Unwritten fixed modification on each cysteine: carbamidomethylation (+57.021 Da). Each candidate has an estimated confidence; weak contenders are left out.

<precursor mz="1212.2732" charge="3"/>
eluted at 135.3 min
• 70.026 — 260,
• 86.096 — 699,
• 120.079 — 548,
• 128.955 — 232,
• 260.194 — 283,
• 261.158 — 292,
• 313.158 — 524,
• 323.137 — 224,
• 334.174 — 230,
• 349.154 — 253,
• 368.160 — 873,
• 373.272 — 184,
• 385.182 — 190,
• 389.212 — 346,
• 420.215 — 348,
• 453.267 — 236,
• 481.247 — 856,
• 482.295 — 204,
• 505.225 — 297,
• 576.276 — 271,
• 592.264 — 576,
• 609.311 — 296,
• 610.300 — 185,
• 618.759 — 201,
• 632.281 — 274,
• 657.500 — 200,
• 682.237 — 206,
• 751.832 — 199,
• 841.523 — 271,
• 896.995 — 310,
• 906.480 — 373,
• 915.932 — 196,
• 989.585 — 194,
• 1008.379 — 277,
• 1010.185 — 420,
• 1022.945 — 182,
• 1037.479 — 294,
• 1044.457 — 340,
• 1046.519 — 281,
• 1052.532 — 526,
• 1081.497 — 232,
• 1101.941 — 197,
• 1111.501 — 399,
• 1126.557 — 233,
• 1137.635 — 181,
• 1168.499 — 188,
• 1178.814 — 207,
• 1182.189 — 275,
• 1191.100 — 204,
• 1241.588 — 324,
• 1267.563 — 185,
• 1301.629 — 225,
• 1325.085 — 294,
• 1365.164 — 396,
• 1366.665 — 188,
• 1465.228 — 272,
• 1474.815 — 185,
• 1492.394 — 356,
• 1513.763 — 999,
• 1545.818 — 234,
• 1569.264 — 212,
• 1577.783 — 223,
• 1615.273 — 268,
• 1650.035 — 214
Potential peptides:
- GYFIQPTVFSNVQDDMLIAQDEIFGPVQSILK + a sodium ion in place of a proton (+21.982 Da) (site open): weak
Neutral mass: 3633.798 Da
Ions assigned: 260.194: y2 +LK | 841.523: y8 | 1191.100: y21²⁺ | 1365.164: y24²⁺ +FSN | 1465.228: y26²⁺ +TV | 1513.763: y27²⁺ +P | 1577.783: y28²⁺ +Q | 368.160: b3 +GYF | 481.247: b4 +I | 609.311: b5 +Q | 906.480: b8 +PTV | 1569.264: y28-NH3²⁺ | 334.174: int. VFS | 505.225: int. DEIF | 86.096: imm(L/I) | 120.079: imm(F)

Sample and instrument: Source organism: Morus alba. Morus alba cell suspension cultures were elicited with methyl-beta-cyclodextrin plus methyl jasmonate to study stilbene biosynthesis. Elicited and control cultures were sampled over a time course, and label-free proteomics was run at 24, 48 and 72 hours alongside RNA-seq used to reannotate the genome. Sample details: material: suspension culture cells; extract: total protein, phenol extraction, tryptic digest; time: 72 h. The proteins were cleaved with trypsin. Spectra were acquired by CID fragmentation; the instrument was 6550 iFunnel Q-TOF LC/MS.